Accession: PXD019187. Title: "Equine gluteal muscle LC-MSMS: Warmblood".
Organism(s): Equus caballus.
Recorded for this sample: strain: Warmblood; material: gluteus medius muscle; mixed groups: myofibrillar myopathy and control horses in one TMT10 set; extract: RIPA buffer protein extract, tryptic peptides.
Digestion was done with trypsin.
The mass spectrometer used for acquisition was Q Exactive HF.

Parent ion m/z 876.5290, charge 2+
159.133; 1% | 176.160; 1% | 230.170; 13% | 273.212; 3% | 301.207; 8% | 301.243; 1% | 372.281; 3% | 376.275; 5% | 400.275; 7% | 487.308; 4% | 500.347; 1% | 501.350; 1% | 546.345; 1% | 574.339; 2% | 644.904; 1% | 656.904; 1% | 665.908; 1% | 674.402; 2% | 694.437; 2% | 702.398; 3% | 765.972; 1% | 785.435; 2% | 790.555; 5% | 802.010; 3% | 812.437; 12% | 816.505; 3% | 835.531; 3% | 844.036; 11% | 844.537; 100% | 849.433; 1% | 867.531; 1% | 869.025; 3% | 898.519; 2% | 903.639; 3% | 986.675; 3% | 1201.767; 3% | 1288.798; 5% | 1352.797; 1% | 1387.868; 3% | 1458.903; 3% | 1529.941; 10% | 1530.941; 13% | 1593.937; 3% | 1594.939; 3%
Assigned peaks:
  230.170 tag ion
  273.212 a1
  301.207 b1
  372.281 a2
  376.275 y1
  400.275 b2
  487.308 b3
  546.345 a4
  574.339 b4
  674.402 a5
  702.398 b5
  785.435 b6-CH4SO
  790.555 y3
  844.537 p-CH4SO^2+
  849.433 b6
  867.531 p-H2O^2+
  898.519 b7-CH4SO
  903.639 y4
  986.675 y5-CH4SO
  1201.767 y7-CH4SO
  1288.798 y8-CH4SO
  1352.797 y8
  1387.868 y9-CH4SO
Candidate sequences:
  (tmt)-AVSSQM(ox)IGK(tmt)K(tmt) (confidence 0.99)
Modifications: a TMT 6/10/11-plex tag on the N-terminus, oxidation on M6, a TMT 6/10/11-plex tag on K9 and a TMT 6/10/11-plex tag on K10
Molecular formula: C68[13C]12H141N16[15N]3O21S
Calculated mass: 1751.0584 Da
Error: -8.5 ppm
Bonds covered: 8 of 9
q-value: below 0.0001
Neutral mass: 1751.043 Da